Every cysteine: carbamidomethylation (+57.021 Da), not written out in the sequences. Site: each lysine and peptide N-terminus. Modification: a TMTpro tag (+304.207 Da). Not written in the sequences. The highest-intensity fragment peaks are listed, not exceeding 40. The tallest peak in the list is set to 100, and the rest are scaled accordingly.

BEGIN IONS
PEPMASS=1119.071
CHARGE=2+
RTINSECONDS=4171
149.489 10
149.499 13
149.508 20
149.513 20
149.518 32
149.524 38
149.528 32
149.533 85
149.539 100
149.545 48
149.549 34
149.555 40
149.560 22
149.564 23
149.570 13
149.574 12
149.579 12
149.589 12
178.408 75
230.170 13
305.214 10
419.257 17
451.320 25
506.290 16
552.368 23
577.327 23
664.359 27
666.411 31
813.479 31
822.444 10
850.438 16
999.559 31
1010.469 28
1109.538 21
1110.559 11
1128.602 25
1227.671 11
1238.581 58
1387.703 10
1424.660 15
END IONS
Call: NSASWCVEWFNTK
Estimated confidence: very high, 99%
Close rivals: none found
Modified residues: only the fixed ones
Molecular formula: C89[13C]14H151N21[15N]4O28S
Bonds covered: 12 of 12
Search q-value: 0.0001
From protein: E3 ubiquitin/ISG15 ligase TRIM25 (TRIM25, Q14258)
Species: Homo sapiens
Measured neutral mass: 2236.127 Da
Stretches of unproven order: none
Peak labels: {"451.320": "y1", "552.368": "y2", "666.411": "y3", "813.479": "y4", "999.559": "y5", "1128.602": "y6", "1227.671": "y7", "1387.703": "y8", "419.257": "b1", "506.290": "b2", "577.327": "b3", "664.359": "b4", "850.438": "b5", "1010.469": "b6", "1109.538": "b7", "1238.581": "b8", "1424.660": "b9", "822.444": "a5", "1110.559": "precursor-NH3^2", "305.214": "cleaved tag"}

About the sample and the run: The sample was prepared from Homo sapiens. The sample was digested using trypsin. These are HCD spectra acquired on Orbitrap Fusion Lumos.